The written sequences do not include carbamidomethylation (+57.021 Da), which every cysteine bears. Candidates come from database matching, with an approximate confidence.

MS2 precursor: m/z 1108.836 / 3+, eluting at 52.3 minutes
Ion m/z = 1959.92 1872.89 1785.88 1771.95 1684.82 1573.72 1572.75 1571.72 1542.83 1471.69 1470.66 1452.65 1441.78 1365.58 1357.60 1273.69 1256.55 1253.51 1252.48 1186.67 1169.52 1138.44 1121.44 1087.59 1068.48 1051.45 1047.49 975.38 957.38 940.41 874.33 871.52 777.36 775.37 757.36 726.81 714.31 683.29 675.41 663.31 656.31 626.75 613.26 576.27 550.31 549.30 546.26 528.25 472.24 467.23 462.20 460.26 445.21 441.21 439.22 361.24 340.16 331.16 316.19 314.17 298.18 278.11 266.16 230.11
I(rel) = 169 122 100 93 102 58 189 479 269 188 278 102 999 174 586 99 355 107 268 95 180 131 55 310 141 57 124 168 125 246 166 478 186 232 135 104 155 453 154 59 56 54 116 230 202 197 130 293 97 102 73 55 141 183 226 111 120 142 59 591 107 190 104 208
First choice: TPQNSADCTYNLSSTLTLTSTQYNSHKEY (fairly confident) / PTQNSADCTYNLSSTLTLTSTQYNSHKEY (doubtful)
PTMs: only the fixed ones
Chemical formula: C140H214N38O54S
Explained intensity: 52%
Termini: one end was not made by the enzyme
Order not fixed by the main ion series: T1-N4, A6-D7, K27-Y29
Annotated peaks for the first candidate: 439.22 = y(3); 576.27 = y(4); 663.31 = y(5); 777.36 = y(6); 940.41 = y(7); 1068.48 = y(8); 1169.52 = y(9); 1256.55 = y(10); 1357.60 = y(11); 1470.66 = y(12); 1571.72 = y(13); 1684.82 = y(14); 1785.88 = y(15); 1872.89 = y(16); 1959.92 = y(17); 441.21 = b(4); 528.25 = b(5); 714.31 = b(7); 874.33 = b(8); 975.38 = b(9); 1138.44 = b(10); 1252.48 = b(11); 1365.58 = b(12); 462.20 = y(7)-NH3++; 1051.45 = y(8)-NH3; 1452.65 = y(12)-H2O; 957.38 = b(9)-H2O; 1121.44 = b(10)-NH3; 230.11 = int(TQ); 266.16 = int(HK); 278.11 = int(YN); 298.18 = int(TLT-H2O); 316.19 = int(TLT); 340.16 = int(PQN); 467.23 = int(NSHK); 613.26 = int(PQNSAD)

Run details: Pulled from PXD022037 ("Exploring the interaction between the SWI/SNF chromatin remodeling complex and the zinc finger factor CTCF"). Biological source: Homo sapiens. Lysates (±Benzonase) immunoprecipitated with anti-CTCF or IgG, protein A magnetic beads, on-bead reduction, alkylation and trypsin digestion; nanoLC C18 on Q Exactive, positive mode, data-dependent top 5 HCD; searched against SWI/SNF subunit database. Experimental condition: strain: WiT49; material: cell lysate immunoprecipitate; genotype: CTCF overexpression; treatment: anti-CTCF immunoprecipitation; lysate pretreatment: none. Enzyme: trypsin. Acquisition details: instrument Q Exactive HF, fragmentation HCD.